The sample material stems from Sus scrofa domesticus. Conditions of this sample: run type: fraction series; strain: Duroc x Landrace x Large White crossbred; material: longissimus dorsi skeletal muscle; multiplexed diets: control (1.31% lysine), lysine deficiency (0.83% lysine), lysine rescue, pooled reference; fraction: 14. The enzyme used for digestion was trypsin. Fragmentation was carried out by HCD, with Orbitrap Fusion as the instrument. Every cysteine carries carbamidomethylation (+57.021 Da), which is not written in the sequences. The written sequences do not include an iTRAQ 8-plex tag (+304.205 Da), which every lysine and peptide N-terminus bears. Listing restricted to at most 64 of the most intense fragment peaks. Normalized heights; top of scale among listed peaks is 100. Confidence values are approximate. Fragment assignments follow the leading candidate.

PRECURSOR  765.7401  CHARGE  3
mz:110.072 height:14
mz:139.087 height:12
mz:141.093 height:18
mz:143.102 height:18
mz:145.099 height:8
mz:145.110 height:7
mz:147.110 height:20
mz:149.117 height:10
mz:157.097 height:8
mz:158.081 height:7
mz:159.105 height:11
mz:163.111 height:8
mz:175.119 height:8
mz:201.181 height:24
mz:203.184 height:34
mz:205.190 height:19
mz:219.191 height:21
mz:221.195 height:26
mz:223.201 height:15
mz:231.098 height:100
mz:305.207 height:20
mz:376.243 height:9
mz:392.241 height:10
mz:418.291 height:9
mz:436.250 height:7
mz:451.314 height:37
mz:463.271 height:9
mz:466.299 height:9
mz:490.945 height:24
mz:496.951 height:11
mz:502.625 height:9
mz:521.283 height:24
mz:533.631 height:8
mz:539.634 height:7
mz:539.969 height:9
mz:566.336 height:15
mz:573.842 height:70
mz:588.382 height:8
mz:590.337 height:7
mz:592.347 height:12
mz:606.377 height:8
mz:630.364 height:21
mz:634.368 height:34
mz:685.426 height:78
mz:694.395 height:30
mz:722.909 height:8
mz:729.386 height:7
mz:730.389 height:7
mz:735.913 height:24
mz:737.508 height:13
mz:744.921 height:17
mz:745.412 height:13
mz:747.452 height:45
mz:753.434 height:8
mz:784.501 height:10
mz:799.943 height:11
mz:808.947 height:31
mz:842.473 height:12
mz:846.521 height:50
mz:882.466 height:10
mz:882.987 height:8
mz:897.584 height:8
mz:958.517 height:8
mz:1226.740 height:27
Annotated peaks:
231.098,y2
808.947,b9++
694.395,b7++
735.913,b8-H2O++
630.364,b6++
744.921,b8++
566.336,b5++
110.072,immonium H
737.508,b1
799.943,b9-H2O++
882.466,b10++
466.299,b3++
Candidates, best first:
1) KGHAEQQTQFTSLPD | firm
PTMs: only the fixed ones
Calculated mass: 2294.2116 Da
Precursor mass error: -5.7 ppm
Matched intensity: 25%
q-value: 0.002
Neutral mass: 2294.198 Da
Specificity: one end was not made by the enzyme
Order taken from the database: G2-H3, A4-E5, T11-L13, P14-D15